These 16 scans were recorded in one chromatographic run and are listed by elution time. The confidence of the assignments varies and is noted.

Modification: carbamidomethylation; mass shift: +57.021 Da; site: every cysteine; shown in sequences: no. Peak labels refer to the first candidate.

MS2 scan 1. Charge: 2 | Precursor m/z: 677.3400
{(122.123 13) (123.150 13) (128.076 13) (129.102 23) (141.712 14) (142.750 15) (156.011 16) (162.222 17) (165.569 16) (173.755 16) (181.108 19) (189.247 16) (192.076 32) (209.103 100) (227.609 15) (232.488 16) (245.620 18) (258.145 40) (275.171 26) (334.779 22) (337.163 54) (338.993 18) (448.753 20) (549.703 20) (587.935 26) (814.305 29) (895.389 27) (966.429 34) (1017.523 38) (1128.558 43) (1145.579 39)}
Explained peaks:
275.171	y2
1017.523	y9
1145.579	y10
209.103	b2
337.163	b3
895.389	b8
966.429	b9
129.102	y1-18
258.145	y2-17
1128.558	y10-17
181.108	a2
Putative peptide: AHQSQDLDAIQK, 90%
Intensity explained: 55%; Specificity: one end was not made by the enzyme

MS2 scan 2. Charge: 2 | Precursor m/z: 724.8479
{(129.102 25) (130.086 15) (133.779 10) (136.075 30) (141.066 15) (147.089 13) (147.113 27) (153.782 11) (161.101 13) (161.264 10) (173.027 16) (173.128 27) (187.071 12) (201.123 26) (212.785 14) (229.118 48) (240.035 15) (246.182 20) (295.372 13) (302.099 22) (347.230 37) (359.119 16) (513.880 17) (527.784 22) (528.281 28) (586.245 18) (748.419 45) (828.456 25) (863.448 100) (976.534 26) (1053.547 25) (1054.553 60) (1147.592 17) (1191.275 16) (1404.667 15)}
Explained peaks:
147.113	y1
246.182	y2
347.230	y3
748.419	y7
863.448	y8
976.534	y9
1147.592	y11
187.071	b2
302.099	b3
359.119	b4
586.245	b6
129.102	y1-18
130.086	y1-17
173.128	int TV-28
201.123	int TV
229.118	int LD
Putative peptide: AN[+0.9840]DGNLDSNTVTVK, 98%
Intensity explained: 57%

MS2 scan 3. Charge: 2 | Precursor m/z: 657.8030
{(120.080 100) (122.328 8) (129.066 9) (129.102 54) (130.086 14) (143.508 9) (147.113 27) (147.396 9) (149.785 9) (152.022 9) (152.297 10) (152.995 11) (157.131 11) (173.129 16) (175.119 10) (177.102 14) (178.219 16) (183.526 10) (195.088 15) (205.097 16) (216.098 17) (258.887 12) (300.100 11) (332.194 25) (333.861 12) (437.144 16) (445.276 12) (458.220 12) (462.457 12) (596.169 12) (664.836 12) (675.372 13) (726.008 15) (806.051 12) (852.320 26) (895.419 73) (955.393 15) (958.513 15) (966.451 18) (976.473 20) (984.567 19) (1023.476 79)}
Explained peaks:
147.113	y1
332.194	y3
445.276	y4
675.372	y6
895.419	y8
966.451	y9
1023.476	y10
129.102	y1-18
130.086	y1-17
852.320	b9-18
129.066	int GA
177.102	int GF-28
205.097	int GF
120.080	immonium F
Putative peptide: SGFGAGM[+31.9898]TELGQK, 90%
Intensity explained: 58%

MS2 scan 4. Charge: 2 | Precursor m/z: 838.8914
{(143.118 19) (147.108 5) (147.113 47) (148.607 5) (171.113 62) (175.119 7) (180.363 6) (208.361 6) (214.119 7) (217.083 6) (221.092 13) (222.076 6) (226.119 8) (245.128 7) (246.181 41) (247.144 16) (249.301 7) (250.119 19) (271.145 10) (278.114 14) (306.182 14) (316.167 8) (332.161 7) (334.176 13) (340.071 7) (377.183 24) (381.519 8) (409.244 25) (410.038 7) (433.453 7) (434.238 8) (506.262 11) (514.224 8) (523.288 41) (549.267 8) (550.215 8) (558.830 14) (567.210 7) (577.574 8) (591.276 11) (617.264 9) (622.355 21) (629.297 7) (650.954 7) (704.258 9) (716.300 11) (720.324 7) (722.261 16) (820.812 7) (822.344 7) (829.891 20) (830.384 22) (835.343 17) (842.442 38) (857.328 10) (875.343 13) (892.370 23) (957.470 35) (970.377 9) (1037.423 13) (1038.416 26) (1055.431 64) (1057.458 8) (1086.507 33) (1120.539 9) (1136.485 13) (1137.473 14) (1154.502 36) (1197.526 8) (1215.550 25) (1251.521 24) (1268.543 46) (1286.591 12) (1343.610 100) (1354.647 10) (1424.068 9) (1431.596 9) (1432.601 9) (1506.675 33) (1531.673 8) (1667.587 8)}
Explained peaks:
147.113	y1
246.181	y2
409.244	y3
523.288	y4
622.355	y5
842.442	y7
957.470	y8
1086.507	y9
1215.550	y10
1286.591	y11
1343.610	y12
1506.675	y13
171.113	b1
334.176	b2
591.276	b5
720.324	b6
835.343	b7
892.370	b8
1055.431	b9
1154.502	b10
1268.543	b11
1431.596	b12
716.300	b12^2+
506.262	y4-17
316.167	b2-18
875.343	b8-17
1037.423	b9-18
1038.416	b9-17
1136.485	b10-18
1137.473	b10-17
1251.521	b11-17
143.118	a1
306.182	a2
829.891	precursor-18^2+
830.384	precursor-17^2+
214.119	int VN
221.092	int YG
250.119	int NY-28
278.114	int NY
377.183	int YVN
1432.601	b12 13C
Putative peptide: [+42.0106]-KYGAEEDGYVNYVK, 90%
Intensity explained: 76%

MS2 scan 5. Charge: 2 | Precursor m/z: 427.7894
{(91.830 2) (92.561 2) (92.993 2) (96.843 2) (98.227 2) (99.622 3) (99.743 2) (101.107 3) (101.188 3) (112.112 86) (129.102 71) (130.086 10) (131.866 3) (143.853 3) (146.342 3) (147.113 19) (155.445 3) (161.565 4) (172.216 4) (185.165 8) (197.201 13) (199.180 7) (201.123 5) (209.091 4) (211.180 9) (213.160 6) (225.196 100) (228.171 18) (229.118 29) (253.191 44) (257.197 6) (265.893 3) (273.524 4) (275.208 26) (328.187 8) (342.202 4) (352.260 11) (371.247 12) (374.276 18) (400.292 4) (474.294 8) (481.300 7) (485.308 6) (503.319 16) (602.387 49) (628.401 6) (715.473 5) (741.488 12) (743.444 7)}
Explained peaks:
147.113	y1
275.208	y2
374.276	y3
503.319	y4
602.387	y5
715.473	y6
253.191	b2
352.260	b3
481.300	b4
129.102	y1-18
130.086	y1-17
257.197	y2-18
485.308	y4-18
112.112	a1
225.196	a2
185.165	int LV-28
201.123	int VE-28
213.160	int LV
228.171	int VK
229.118	int VE
328.187	int VEV
342.202	int LVE
101.107	immonium K
Putative peptide: [+26.0157]-ILVEVKK, 70%

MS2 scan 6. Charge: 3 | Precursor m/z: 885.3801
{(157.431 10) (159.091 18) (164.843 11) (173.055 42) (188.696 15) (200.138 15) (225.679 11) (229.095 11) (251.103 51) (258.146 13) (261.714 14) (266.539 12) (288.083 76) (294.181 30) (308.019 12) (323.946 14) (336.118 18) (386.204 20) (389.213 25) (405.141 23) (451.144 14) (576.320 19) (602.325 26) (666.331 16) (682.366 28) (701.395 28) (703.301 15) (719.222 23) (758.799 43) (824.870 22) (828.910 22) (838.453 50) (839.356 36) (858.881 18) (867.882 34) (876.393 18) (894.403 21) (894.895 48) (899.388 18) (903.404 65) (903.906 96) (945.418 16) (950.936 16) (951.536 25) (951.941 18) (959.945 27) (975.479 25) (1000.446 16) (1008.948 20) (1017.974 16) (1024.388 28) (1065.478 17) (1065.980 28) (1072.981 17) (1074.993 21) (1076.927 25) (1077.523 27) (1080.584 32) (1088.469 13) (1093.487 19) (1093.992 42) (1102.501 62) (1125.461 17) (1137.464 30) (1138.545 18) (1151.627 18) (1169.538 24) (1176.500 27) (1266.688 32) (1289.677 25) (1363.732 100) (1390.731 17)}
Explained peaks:
389.213	y3
975.479	y9
1138.545	y10
867.882	y16^2+
903.404	y17^2+
959.945	y18^2+
1102.501	y21^2+
173.055	b2
288.083	b3
451.144	b4
258.146	y2-17
858.881	y16-18^2+
894.403	y17-18^2+
894.895	y17-17^2+
950.936	y18-18^2+
1065.478	y20-17^2+
1093.487	y21-18^2+
1093.992	y21-17^2+
719.222	b7-17
336.118	int DYG
386.204	int NIAS
903.906	y17^2+ 13C
1065.980	y20-17^2+ 13C
Putative peptide: GDDYGNNIASAATLDYNSSGQINQK with a calcium ion in place of two protons (+37.947 Da) (unlocalised), 40%

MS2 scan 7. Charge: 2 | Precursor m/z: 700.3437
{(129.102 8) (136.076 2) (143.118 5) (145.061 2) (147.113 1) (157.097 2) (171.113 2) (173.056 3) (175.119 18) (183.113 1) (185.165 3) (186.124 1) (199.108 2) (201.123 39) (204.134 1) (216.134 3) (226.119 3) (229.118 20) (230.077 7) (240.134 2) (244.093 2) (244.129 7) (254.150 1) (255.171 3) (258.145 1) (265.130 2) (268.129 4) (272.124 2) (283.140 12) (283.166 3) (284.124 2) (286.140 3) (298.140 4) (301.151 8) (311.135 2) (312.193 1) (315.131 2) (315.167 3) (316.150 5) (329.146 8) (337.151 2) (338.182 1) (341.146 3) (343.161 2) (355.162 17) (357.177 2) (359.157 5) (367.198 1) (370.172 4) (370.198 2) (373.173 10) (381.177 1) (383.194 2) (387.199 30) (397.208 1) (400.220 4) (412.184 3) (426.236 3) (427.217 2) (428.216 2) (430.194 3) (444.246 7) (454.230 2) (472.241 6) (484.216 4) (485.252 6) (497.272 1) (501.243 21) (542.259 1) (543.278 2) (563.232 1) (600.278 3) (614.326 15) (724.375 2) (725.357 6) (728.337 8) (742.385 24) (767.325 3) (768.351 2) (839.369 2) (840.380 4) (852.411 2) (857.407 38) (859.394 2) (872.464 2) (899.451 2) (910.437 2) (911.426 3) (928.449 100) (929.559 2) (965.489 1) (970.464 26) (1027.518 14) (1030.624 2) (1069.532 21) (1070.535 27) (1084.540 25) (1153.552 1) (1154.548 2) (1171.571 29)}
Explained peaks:
175.119	y1
387.199	y3
501.243	y4
614.326	y5
742.385	y6
857.407	y7
928.449	y8
1027.518	y9
1084.540	y10
1171.571	y11
229.118	b2
316.150	b3
373.173	b4
472.241	b5
543.278	b6
899.451	b9
370.172	y3-17
484.216	y4-17
724.375	y6-18
725.357	y6-17
840.380	y7-17
910.437	y8-18
911.426	y8-17
1153.552	y11-18
1154.548	y11-17
298.140	b3-18
355.162	b4-18
454.230	b5-18
768.351	b8-18
201.123	a2
444.246	a5
129.102	int GV-28
143.118	int VA-28
145.061	int SG
157.097	int GV
171.113	int VA
226.119	int SGV-18
240.134	int LSG-18
244.093	int DQ
244.129	int SGV
258.145	int LSG
286.140	int VAD
315.131	int ADQ
315.167	int SGVA
343.161	int GVAD
357.177	int DQL
428.216	int ADQL
Putative peptide: DLSGVADQLNPDR, 99%
Intensity explained: 70%; Specificity: one end was not made by the enzyme

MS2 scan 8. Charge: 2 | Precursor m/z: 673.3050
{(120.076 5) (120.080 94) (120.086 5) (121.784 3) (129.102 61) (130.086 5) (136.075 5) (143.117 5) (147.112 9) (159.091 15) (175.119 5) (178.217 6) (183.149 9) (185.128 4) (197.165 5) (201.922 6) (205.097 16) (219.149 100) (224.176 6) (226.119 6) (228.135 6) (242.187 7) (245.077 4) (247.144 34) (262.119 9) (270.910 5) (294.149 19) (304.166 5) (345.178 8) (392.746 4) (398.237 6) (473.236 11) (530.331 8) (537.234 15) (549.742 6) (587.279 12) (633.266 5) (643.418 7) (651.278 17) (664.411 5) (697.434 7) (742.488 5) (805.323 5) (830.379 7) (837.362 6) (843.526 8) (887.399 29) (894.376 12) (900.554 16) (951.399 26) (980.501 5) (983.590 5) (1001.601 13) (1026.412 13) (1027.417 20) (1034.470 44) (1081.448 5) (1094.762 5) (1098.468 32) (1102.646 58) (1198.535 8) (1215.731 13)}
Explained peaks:
147.112	y1
294.149	y2
537.234	y5
651.278	y6
837.362	y7
894.376	y8
951.399	y9
1098.468	y10
549.742	y10^2+
247.144	b2
129.102	y1-18
130.086	y1-17
345.178	y3-64
473.236	y5-64
587.279	y6-64
633.266	y6-18
830.379	y8-64
887.399	y9-64
1034.470	y10-64
1081.448	y10-17
219.149	a2
205.097	int FG
262.119	int FGG
304.166	int VFG
120.080	immonium F
159.091	immonium W
Putative peptide: FVFGGWNGADM[+15.9949]K with an M+1 precursor, 99%
Intensity explained: 67%

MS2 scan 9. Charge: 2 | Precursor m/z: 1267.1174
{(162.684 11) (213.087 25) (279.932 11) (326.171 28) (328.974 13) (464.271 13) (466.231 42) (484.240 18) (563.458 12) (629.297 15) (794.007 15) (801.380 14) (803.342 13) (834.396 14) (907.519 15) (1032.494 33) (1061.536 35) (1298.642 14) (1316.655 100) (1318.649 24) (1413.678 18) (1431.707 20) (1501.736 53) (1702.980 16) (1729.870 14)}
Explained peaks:
1061.536	y11
1316.655	y14
1501.736	y16
213.087	b2
326.171	b3
484.240	b5
1032.494	b10
1298.642	y14-18
1413.678	y15-17
466.231	b5-18
629.297	b6-18
801.380	b8-18
Putative peptide: [+26.0157]-DAIGTYTANVANPSAGGINTSSNVGR, 40%

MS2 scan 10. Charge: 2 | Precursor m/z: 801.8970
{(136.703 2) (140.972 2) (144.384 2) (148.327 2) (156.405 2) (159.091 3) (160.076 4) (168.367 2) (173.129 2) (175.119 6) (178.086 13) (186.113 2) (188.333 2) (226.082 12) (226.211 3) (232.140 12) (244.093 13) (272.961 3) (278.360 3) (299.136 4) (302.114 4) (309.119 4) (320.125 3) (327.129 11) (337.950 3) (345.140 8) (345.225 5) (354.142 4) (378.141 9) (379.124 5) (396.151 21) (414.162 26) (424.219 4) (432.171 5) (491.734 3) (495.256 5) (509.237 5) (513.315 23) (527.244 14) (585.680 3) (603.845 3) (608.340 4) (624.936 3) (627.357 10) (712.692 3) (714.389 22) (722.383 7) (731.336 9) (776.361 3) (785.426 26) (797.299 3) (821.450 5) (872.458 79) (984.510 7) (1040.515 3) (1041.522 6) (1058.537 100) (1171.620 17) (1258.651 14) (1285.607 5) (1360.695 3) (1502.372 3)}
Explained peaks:
175.119	y1
232.140	y2
345.225	y3
513.315	y5
627.357	y6
714.389	y7
785.426	y8
872.458	y9
1058.537	y10
1171.620	y11
1258.651	y12
244.093	b2
345.140	b3
432.171	b4
731.336	b6
226.082	b2-18
327.129	b3-18
414.162	b4-18
527.244	b5-18
299.136	int SNP
159.091	immonium W
Putative peptide: [+42.0106]-SNTSLWSASNPALGR, 85%
Intensity explained: 70%

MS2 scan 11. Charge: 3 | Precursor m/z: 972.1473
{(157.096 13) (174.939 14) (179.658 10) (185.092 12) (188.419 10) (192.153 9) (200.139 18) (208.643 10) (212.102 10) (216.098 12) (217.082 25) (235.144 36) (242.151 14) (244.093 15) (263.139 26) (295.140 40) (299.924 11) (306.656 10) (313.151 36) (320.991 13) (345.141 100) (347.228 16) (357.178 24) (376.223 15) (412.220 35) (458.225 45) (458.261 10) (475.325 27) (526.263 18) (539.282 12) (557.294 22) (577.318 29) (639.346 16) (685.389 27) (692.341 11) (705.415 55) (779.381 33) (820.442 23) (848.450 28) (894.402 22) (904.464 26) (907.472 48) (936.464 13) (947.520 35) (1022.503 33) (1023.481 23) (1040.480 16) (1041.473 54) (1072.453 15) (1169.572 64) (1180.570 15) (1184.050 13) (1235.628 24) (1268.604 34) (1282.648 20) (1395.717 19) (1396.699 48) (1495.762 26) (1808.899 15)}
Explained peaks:
475.325	y4
705.415	y6
820.442	y7
907.472	y8
1022.503	y9
1169.572	y10
1282.648	y11
1396.699	y12
1495.762	y13
904.464	y16^2+
217.082	b2
345.141	b3
458.225	b4
557.294	b5
539.282	b5-18
295.140	int PSQ-18
313.151	int PSQ
357.178	int DQL
376.223	int LVY
412.220	int PSQV
458.261	int ESLK
526.263	int PSQVN
639.346	int PSQVNI
Putative peptide: TDQLVYVSSNPSQVNIFDSN[+0.9840]TESLKK, 99%
Intensity explained: 53%

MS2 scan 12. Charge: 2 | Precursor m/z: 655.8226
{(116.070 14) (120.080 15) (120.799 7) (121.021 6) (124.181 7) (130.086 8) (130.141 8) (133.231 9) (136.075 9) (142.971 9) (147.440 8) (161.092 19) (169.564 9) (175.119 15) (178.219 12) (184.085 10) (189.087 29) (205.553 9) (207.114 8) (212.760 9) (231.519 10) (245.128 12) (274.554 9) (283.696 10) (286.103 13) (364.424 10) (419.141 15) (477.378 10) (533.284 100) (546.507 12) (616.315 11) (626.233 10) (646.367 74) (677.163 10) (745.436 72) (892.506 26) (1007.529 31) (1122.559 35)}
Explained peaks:
175.119	y1
533.284	y4
646.367	y5
745.436	y6
892.506	y7
1007.529	y8
1122.559	y9
189.087	b2
419.141	b4
286.103	b3-18
161.092	a2
120.080	immonium F
Putative peptide: STDDFVLPNFR, 99%
Intensity explained: 64%; Specificity: one end was not made by the enzyme

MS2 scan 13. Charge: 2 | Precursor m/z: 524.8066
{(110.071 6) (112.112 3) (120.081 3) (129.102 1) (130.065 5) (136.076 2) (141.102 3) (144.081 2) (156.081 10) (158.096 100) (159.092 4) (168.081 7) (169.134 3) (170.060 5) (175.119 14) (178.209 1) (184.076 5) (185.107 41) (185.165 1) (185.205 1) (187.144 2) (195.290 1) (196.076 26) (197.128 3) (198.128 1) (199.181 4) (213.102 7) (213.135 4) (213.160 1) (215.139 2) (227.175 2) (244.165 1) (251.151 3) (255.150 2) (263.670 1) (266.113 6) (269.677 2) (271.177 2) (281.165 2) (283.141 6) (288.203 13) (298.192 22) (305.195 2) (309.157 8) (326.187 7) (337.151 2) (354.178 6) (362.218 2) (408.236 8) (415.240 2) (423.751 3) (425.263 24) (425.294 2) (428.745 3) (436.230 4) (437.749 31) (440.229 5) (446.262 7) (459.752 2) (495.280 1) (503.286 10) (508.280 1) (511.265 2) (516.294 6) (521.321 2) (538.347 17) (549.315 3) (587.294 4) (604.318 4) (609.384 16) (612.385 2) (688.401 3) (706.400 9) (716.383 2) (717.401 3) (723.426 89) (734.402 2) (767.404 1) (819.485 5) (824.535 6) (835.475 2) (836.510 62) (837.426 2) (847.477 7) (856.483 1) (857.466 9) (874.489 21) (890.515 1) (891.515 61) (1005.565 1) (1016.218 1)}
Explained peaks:
175.119	y1
288.203	y2
425.263	y3
538.347	y4
269.677	y4^2+
609.384	y5
305.195	y5^2+
723.426	y6
362.218	y6^2+
836.510	y7
213.102	b1
326.187	b2
440.229	b3
511.265	b4
874.489	b7
437.749	b7^2+
271.177	y2-17
408.236	y3-17
521.321	y4-17
706.400	y6-17
819.485	y7-17
856.483	b7-18
857.466	b7-17
428.745	b7-18^2+
185.107	a1
298.192	a2
516.294	precursor-17^2+
251.151	int LH
436.230	int NALH
110.071	immonium H
159.092	immonium W
Putative peptide: [+26.0157]-WLNALHIR, 80%

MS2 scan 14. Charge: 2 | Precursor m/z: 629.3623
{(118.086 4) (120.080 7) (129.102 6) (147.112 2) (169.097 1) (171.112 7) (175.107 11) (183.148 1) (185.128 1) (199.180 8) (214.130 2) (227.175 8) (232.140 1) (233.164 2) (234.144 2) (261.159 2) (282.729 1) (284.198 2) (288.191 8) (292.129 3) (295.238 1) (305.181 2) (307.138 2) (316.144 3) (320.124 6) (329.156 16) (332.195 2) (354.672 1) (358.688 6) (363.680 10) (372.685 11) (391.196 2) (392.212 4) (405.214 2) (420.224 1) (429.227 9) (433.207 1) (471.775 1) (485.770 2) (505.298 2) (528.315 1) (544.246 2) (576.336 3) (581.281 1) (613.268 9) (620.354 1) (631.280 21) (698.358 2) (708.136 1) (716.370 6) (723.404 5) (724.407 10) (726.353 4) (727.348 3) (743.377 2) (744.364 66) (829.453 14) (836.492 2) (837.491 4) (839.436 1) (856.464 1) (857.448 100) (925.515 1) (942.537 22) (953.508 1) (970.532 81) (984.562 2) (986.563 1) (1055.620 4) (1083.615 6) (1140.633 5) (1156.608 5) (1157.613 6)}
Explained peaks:
118.086	y1
175.107	y2
288.191	y3
214.130	b2
329.156	b3
544.246	b5
631.280	b6
316.144	b6^2+
744.364	b7
372.685	b7^2+
857.448	b8
429.227	b8^2+
970.532	b9
485.770	b9^2+
1083.615	b10
1140.633	b11
613.268	b6-18
307.138	b6-18^2+
726.353	b7-18
363.680	b7-18^2+
839.436	b8-18
420.224	b8-18^2+
953.508	b9-17
716.370	a7
829.453	a8
942.537	a9
1055.620	a10
620.354	precursor-18^2+
171.112	int LG
199.180	int IL-28
227.175	int IL
284.198	int LLG
Putative peptide: RGN[+0.9840]TNSILLLGV, 98%
Intensity explained: 80%

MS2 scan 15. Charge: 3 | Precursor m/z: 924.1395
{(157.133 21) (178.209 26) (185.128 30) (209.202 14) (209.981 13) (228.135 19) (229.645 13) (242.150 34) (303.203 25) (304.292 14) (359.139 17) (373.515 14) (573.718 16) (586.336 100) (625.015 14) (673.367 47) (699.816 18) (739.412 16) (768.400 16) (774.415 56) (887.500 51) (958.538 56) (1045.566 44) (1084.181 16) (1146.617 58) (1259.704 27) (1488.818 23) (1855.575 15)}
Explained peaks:
303.203	y3
586.336	y5
673.367	y6
774.415	y7
887.500	y8
958.538	y9
1045.566	y10
1146.617	y11
1259.704	y12
185.128	b2
242.150	b3
157.133	a2
Putative peptide: IAGM[+15.9949]TTDTEFKADIITSALTSPWGVK with an M+1 precursor, 90%
Intensity explained: 68%

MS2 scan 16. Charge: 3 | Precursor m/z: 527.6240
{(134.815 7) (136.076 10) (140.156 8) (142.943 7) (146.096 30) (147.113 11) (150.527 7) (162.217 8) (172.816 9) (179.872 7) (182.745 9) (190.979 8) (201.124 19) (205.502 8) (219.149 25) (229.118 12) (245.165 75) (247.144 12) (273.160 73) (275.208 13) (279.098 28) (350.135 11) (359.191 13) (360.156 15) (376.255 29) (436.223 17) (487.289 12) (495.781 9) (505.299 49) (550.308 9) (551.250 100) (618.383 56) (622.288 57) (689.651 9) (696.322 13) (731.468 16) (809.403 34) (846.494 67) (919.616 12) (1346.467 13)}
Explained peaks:
147.113	y1
275.208	y2
376.255	y3
505.299	y4
618.383	y5
731.468	y6
846.494	y7
273.160	b2
436.223	b3
551.250	b4
622.288	b5
487.289	y4-18
245.165	a2
201.124	int ID-28
229.118	int ID
279.098	int YD
350.135	int YDA
359.191	int ETK
136.076	immonium Y
Putative peptide: [+26.0157]-VFYDAIDIIETKK, 90%
Intensity explained: 72%

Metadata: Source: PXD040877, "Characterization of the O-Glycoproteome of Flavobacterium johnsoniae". Sample source (organism): Flavobacterium johnsoniae UW101. Experimental condition: strain: UW101; extract: SDS-PAGE gel bands, trypsin digest. Protease for the digest: trypsin. Recorded on Orbitrap Fusion Lumos.